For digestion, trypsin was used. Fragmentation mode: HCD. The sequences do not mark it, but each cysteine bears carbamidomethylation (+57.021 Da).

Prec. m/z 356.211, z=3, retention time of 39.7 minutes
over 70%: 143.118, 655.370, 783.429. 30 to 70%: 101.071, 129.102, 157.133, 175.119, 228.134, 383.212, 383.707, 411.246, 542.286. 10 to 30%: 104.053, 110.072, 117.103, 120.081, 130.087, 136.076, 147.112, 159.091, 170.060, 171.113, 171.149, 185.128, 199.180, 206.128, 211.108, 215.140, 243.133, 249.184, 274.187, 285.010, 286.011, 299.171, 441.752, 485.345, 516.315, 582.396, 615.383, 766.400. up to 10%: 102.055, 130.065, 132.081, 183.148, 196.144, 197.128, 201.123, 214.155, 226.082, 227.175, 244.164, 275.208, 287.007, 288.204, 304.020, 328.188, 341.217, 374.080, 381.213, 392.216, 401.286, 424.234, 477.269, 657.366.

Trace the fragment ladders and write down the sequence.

With a charge of 3+, the precursor at m/z 356.211 amounts to 1065.611 Da as a neutral molecule.

Take water plus a proton (19.018) as the start and read the y series from the C-terminus:
y1 175.119: +156.101 = R
y2 274.187: +99.068 = V
y3 411.246: +137.059 = H
y4 542.286: +131.040 = M
y5 655.370: +113.084 = L/I
y6 783.429: +128.059 = Q
From the last y ion to the whole peptide (MH+): 283.19 = a stretch of undetermined residues

Combined: (283.19 Da)QLMHVR. These steps give only the mass of each gap. I and L are not distinguished.

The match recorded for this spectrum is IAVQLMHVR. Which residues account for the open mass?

IAV weighs 283.190, for the gap of 283.19.
Its calculated mass is 1065.612 Da, and the precursor gives 1065.611.

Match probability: 99%
Interpreted peaks: {"imm Q": 101.071, "imm M": 104.053, "imm H": 110.072, "internal AV-CO": 143.118, "a2": 157.133, "internal AV": 171.113, "y1": 175.119, "b2": 185.128, "y3++": 206.128, "internal VQ": 228.134, "y2": 274.187, "internal AVQ": 299.171, "y5++": 328.188, "internal VQL": 341.217, "y6-NH3++": 383.707, "y6++": 392.216, "y3": 411.246, "y7++": 441.752, "y8++": 477.269, "y4": 542.286, "y5": 655.370, "y6-NH3": 766.400, "y6": 783.429}